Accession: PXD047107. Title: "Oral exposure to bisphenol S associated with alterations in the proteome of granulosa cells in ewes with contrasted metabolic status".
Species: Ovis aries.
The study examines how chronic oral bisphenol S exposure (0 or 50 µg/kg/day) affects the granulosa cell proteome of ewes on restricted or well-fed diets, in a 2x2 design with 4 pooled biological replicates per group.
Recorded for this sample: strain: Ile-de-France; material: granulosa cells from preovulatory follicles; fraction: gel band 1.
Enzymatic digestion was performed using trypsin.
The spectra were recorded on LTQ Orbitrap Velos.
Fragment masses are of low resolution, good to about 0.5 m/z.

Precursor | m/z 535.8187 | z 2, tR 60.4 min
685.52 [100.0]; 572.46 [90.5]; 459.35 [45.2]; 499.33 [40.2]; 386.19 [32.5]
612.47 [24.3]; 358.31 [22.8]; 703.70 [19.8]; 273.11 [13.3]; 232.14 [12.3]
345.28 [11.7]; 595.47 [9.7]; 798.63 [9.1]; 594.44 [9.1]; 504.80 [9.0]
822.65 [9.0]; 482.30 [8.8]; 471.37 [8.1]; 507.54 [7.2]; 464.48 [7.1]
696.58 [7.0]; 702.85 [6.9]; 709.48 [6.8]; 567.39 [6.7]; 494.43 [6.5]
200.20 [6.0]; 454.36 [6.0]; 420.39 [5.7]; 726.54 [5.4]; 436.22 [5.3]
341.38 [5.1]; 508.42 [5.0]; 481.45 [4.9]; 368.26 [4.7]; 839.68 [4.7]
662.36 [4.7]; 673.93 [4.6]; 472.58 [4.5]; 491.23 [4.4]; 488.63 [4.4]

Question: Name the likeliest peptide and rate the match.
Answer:
1. GTNIILNLGR, probability 99%

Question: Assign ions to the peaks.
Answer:
232.14 → y2
273.11 → b3
345.28 → y3
358.31 → a4
368.26 → b4-H2O
386.19 → b4
459.35 → y4
471.37 → a5
481.45 → b5-H2O
482.30 → b5-NH3
499.33 → b5
507.54 → y9++
572.46 → y5
594.44 → b6-H2O
595.47 → b6-NH3
612.47 → b6
685.52 → y6
709.48 → b7-NH3
726.54 → b7
798.63 → y7
839.68 → b8

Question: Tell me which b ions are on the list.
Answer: b3, b4, b5, b6, b7 and b8.

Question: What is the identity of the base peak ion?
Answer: It is y6 at m/z 685.52: the last 6 residues (ILNLGR), charge 1+.